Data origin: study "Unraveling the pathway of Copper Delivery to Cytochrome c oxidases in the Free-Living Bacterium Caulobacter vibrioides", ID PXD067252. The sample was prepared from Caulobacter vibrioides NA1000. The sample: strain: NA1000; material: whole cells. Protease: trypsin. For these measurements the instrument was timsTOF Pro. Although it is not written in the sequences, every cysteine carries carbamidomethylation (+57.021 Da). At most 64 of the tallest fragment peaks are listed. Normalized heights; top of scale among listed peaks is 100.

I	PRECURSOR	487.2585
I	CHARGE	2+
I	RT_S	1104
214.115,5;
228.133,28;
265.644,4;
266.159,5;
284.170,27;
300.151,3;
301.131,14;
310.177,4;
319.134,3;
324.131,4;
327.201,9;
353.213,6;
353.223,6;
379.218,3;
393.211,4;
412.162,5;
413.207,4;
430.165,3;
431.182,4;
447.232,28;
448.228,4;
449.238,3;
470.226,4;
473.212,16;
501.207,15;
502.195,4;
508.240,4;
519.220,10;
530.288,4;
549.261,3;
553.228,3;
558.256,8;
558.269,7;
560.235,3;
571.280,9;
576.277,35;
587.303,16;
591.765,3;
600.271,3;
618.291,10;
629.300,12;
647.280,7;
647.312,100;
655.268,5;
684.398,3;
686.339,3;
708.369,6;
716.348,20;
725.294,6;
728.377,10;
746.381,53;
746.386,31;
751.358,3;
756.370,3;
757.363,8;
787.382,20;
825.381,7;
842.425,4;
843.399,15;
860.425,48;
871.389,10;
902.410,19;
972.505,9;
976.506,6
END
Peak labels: 284.17 y(2) +HK; 447.23 y(3) +Y; 576.28 y(4) +E; 647.31 y(5) +A; 746.38 y(6) +V; 860.43 y(7) +N; 228.13 b(2) +LN; 327.20 b(3) +V; 266.16 y(2)-H2O; 558.27 y(4)-H2O; 629.30 y(5)-H2O; 843.40 y(7)-NH3; 310.18 b(3)-NH3; 301.13 YH internal; 501.21 AEYH internal
Candidate sequences: {"LNVAEYHK": 0.99}
Modified residues: none; Formula: C44H68N12O13; Neutral mass: 972.502 Da; Order not fixed by the main ion series: H7-K8